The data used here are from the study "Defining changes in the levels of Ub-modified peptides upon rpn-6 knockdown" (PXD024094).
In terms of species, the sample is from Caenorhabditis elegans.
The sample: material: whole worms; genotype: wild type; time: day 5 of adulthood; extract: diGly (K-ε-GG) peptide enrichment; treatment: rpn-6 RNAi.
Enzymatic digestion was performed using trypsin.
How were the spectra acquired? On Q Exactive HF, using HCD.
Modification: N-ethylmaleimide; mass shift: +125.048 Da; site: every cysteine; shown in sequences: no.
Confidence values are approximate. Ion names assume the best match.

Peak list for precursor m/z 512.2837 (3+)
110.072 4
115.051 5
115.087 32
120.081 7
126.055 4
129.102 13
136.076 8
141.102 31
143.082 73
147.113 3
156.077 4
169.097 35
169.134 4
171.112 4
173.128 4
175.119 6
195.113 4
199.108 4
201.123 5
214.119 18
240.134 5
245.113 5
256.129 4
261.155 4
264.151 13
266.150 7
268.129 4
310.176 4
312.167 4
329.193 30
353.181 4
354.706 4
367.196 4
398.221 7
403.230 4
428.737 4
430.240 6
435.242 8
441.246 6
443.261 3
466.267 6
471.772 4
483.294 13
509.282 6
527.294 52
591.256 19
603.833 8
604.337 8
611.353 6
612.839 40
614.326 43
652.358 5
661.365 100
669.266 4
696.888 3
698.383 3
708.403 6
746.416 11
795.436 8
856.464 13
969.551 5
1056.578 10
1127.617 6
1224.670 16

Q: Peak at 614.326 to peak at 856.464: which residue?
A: Between the peaks lies a gap of 242.138, matching lysine (K) with a diglycine remnant of ubiquitin, for which the residue mass is 242.138.

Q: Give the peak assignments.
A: 175.119 = y1 +R; 329.193 = y3 +PG; 430.240 = y4 +T; 527.294 = y5 +P; 264.151 = y5^2; 614.326 = y6 +S; 856.464 = y7 +K(+114.04); 428.737 = y7^2; 969.551 = y8 +L; 1056.578 = y9 +S; 1127.617 = y10 +A; 1224.670 = y11 +P; 612.839 = y11^2; 661.365 = y12^2 +P; 441.246 = y12^3; 696.888 = y13^2 +A; 143.082 = b2 +AA; 214.119 = b3 +A; 603.833 = b12^2; 652.358 = b13^2 +P; 312.167 = y3-NH3; 509.282 = y5-H2O; 115.087 = a2; 141.102 = int(AP-CO); 169.097 = int(AP); 171.112 = int(PT-CO); 173.128 = int(SL-CO); 195.113 = int(PP); 199.108 = int(PT); 201.123 = int(SL); 240.134 = int(AAP); 256.129 = int(PAS); 266.150 = int(APP); 353.181 = int(PPAS); 443.261 = int(SLK(+114.04)); 466.267 = int(PPASL); 611.353 = int(PASLK(+114.04)); 698.383 = int(PASLK(+114.04)S); 708.403 = int(PPASLK(+114.04)); 604.337 = b12^2 M+1

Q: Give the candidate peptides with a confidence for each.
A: AAAPPASLK(+114.04)SPTPGR (prob. 99%)